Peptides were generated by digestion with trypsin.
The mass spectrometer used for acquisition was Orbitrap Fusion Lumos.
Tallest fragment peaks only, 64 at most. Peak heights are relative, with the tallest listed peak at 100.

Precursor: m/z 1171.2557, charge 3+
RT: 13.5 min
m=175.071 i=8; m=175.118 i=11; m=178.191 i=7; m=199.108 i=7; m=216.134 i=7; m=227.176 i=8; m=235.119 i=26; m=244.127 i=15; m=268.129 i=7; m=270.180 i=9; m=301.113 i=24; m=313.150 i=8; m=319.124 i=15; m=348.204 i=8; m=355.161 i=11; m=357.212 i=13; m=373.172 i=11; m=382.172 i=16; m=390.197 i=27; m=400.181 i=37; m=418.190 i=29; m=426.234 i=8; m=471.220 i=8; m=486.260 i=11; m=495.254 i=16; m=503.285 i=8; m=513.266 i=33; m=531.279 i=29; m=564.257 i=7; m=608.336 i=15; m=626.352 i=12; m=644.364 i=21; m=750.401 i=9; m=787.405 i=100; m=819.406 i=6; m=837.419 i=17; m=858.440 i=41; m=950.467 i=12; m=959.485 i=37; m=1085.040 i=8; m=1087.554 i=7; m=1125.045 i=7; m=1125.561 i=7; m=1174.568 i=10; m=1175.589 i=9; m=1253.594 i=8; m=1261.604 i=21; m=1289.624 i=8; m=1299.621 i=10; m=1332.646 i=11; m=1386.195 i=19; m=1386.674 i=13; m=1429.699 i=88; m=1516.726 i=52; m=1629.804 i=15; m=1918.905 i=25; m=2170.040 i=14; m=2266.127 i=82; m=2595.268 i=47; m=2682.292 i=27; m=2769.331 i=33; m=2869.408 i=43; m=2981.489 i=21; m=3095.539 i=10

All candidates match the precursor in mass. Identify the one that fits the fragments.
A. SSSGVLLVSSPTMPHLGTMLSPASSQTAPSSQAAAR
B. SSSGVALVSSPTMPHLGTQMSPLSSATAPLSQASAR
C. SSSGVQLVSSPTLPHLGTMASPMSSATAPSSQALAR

It is A, SSSGVLLVSSPTMPHLGTMLSPASSQTAPSSQAAAR.

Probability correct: 0.99
Assigned peaks:
175.071 → b2
175.118 → y1
199.108 → internal PT
227.176 → internal LL
235.119 → internal PH
244.127 → internal SGV
270.180 → internal GVL
301.113 → b4-18
319.124 → b4
348.204 → internal PHL
357.212 → internal SGVL
373.172 → internal SSPT
390.197 → a5
400.181 → b5-18
418.190 → b5
471.220 → internal PASSQ
503.285 → a6
513.266 → b6-18
531.279 → b6
564.257 → internal PTMPH
626.352 → b7-18
644.364 → b7
787.405 → y8
858.440 → y9
959.485 → y10
1085.040 → y22^2+
1087.554 → y11
1125.045 → y23-17^2+
1174.568 → y12
1261.604 → y13
1289.624 → y26-17^2+
1332.646 → y14
1429.699 → y15
1516.726 → y16
1629.804 → y17
1918.905 → y20
2266.127 → y23
2595.268 → y26
2682.292 → y27
2769.331 → y28
2981.489 → y30